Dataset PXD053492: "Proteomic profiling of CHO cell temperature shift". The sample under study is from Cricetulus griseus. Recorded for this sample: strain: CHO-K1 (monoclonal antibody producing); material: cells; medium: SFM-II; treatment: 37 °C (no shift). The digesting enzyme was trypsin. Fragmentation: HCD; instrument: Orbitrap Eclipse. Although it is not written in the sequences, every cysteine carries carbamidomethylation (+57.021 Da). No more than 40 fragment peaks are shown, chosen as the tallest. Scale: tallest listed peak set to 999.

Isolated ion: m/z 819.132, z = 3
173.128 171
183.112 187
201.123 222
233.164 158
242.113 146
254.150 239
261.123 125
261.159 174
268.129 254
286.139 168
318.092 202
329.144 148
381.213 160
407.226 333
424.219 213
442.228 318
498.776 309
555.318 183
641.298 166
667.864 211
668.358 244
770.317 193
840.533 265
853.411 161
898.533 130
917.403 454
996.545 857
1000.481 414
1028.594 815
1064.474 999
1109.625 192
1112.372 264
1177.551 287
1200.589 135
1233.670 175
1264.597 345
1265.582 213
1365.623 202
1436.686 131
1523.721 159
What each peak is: {"y8": 996.545, "y8++": 498.776, "y9": 1109.625, "y9++": 555.318, "b10": 1233.670, "b2": 261.159, "a2": 233.164}
Best hit: FLEVIKPFCVILPEIQKPER - 60%
Probably mixed in: ISATSIFFESM(+15.99)PYK, 2+, precursor 818.90. Ions: b2 201.123, y3 407.226, y5 641.298, y7 917.403, y8 1064.474, y9 1177.551, y10 1264.597